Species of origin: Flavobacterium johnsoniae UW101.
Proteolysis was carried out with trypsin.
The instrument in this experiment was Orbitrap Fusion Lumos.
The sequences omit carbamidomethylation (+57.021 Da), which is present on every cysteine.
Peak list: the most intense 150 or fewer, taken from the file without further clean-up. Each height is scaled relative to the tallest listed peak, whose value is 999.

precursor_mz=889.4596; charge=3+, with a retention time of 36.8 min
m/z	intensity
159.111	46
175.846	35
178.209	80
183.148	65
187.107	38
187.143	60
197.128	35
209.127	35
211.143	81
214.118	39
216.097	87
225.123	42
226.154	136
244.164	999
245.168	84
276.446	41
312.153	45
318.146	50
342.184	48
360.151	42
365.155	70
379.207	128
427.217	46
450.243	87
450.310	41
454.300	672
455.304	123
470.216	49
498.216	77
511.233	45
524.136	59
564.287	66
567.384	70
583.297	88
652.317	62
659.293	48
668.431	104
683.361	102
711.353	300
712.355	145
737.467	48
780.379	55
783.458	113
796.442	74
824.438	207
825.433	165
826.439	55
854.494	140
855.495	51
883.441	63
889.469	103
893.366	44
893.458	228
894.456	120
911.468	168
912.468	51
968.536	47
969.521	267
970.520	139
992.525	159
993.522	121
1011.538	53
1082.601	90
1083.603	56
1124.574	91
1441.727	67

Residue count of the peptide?
26 amino acid residues.

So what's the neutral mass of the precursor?
First m/z − 1.00728, then × 3: 2665.357 Da.

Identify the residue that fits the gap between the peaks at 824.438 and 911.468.
The residue mass of serine (S) is 87.032, which matches the gap of 87.030.

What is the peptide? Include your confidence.
IQHAGGFISVNTSGNTIDAN[+0.9840]TIPIPK
Confidence: high

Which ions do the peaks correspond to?
244.164 is y2, 454.300 is y4, 567.384 is y5, 668.431 is y6, 783.458 is y7, 854.494 is y8, 969.521 is y9, 1082.601 is y10, 379.207 is b3, 450.243 is b4, 564.287 is b6, 711.353 is b7, 824.438 is b8, 911.468 is b9, 1124.574 is b11, 226.154 is y2-H2O, 225.123 is b2-NH3, 893.458 is b9-H2O, 992.525 is b10-H2O, 683.361 is a7, 796.442 is a8, 159.111 is internal SV-CO, 183.148 is internal IP-CO, 187.107 is internal SV, 211.143 is internal IP, 214.118 is internal VN, 216.097 is internal NT, 360.151 is internal NTSG, 427.217 is internal N[+0.9840]TIP, 245.168 is y2 M+1, 455.304 is y4 M+1, 712.355 is b7 M+1, 855.495 is y8 M+1, 894.456 is b9-H2O M+1, 912.468 is b9 M+1, 970.520 is y9 M+1, 993.522 is b10-H2O M+1, 1083.603 is y10 M+1

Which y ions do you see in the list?
y2, y4, y5, y6, y7, y8, y9 and y10.